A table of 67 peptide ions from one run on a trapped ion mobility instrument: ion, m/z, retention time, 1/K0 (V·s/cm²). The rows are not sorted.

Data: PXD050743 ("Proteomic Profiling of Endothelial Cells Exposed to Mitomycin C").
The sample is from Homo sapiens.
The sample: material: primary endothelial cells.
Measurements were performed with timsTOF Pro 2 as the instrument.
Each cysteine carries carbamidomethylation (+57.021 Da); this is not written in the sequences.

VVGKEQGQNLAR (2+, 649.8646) RT 7.2 min; 1/K0 = 0.952
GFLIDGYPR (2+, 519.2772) RT 35.5 min; 1/K0 = 0.858
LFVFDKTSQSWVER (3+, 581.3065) RT 39.7 min; 1/K0 = 0.819
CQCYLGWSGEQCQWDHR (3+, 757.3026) RT 29.9 min; 1/K0 = 0.985
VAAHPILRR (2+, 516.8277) RT 8.1 min; 1/K0 = 0.861
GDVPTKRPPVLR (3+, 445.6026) RT 11.9 min; 1/K0 = 0.761
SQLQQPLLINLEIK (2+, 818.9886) RT 53.6 min; 1/K0 = 1.065
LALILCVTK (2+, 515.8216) RT 44.2 min; 1/K0 = 0.840
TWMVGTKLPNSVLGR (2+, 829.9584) RT 41.4 min; 1/K0 = 1.099
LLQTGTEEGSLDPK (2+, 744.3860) RT 20.0 min; 1/K0 = 1.006
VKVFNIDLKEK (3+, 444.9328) RT 27.3 min; 1/K0 = 0.741
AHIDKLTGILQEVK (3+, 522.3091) RT 34.2 min; 1/K0 = 0.831
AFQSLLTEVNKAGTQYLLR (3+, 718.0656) RT 54.1 min; 1/K0 = 0.985
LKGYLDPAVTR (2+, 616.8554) RT 19.4 min; 1/K0 = 0.964
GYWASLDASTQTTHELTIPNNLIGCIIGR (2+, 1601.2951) RT 60.4 min; 1/K0 = 1.503
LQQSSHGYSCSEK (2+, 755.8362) RT 6.1 min; 1/K0 = 1.003
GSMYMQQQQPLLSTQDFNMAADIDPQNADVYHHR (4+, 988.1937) RT 50.5 min; 1/K0 = 1.073
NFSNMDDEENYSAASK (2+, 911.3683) RT 16.8 min; 1/K0 = 1.073
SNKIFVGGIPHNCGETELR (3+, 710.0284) RT 24.5 min; 1/K0 = 0.894
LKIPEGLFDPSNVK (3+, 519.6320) RT 44.5 min; 1/K0 = 0.794
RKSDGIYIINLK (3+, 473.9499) RT 27.6 min; 1/K0 = 0.808
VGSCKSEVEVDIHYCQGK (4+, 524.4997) RT 17.1 min; 1/K0 = 0.851
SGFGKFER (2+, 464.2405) RT 11.8 min; 1/K0 = 0.835
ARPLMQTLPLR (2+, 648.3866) RT 30.1 min; 1/K0 = 0.958
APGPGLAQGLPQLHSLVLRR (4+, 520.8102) RT 43.7 min; 1/K0 = 0.790
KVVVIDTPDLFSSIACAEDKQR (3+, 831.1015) RT 49.9 min; 1/K0 = 1.085
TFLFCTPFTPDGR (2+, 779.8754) RT 54.7 min; 1/K0 = 1.030
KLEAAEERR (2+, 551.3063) RT 5.6 min; 1/K0 = 0.880
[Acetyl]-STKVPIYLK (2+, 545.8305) RT 30.1 min; 1/K0 = 0.920
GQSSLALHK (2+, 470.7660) RT 8.5 min; 1/K0 = 0.814
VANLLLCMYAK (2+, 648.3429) RT 47.4 min; 1/K0 = 0.942
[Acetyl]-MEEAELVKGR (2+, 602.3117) RT 25.0 min; 1/K0 = 0.924
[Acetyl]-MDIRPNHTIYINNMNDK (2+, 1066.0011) RT 33.0 min; 1/K0 = 1.196
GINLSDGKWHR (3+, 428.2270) RT 15.7 min; 1/K0 = 0.723
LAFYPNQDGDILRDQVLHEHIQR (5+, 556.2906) RT 40.3 min; 1/K0 = 0.836
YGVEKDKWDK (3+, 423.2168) RT 9.0 min; 1/K0 = 0.738
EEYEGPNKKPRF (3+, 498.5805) RT 9.9 min; 1/K0 = 0.776
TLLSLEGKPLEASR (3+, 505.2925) RT 31.3 min; 1/K0 = 0.827
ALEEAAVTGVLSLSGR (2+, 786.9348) RT 47.8 min; 1/K0 = 1.134
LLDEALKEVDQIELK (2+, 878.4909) RT 50.6 min; 1/K0 = 1.173
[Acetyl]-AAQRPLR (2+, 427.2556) RT 8.7 min; 1/K0 = 0.780
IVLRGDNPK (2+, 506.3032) RT 9.0 min; 1/K0 = 0.889
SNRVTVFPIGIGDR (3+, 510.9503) RT 37.8 min; 1/K0 = 0.741
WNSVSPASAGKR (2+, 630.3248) RT 10.2 min; 1/K0 = 0.910
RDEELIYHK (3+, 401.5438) RT 9.8 min; 1/K0 = 0.715
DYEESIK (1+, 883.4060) RT 28.3 min; 1/K0 = 1.126
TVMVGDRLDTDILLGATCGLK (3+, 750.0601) RT 52.8 min; 1/K0 = 0.997
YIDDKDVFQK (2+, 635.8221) RT 17.2 min; 1/K0 = 0.943
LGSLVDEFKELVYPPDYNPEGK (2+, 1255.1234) RT 58.9 min; 1/K0 = 1.297
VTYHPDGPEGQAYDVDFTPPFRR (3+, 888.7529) RT 36.9 min; 1/K0 = 0.993
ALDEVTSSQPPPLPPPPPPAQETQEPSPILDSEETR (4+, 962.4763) RT 46.2 min; 1/K0 = 1.072
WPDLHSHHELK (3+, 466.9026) RT 15.0 min; 1/K0 = 0.710
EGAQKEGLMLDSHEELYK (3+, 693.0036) RT 23.3 min; 1/K0 = 0.951
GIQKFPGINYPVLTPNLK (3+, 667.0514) RT 49.2 min; 1/K0 = 0.895
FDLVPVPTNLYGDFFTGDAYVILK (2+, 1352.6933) RT 63.5 min; 1/K0 = 1.371
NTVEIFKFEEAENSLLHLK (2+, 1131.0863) RT 53.6 min; 1/K0 = 1.337
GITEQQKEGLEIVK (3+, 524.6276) RT 20.4 min; 1/K0 = 0.797
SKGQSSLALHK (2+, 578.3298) RT 7.1 min; 1/K0 = 0.902
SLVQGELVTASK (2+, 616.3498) RT 23.4 min; 1/K0 = 0.938
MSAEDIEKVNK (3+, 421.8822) RT 14.2 min; 1/K0 = 0.749
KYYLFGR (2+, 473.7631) RT 22.8 min; 1/K0 = 0.834
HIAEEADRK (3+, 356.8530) RT 5.2 min; 1/K0 = 0.687
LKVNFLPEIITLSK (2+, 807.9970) RT 56.6 min; 1/K0 = 1.089
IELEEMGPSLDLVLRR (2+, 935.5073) RT 53.4 min; 1/K0 = 1.147
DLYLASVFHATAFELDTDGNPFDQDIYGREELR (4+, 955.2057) RT 61.4 min; 1/K0 = 1.113
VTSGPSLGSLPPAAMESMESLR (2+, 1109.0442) RT 53.2 min; 1/K0 = 1.230
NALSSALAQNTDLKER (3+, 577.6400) RT 25.3 min; 1/K0 = 0.861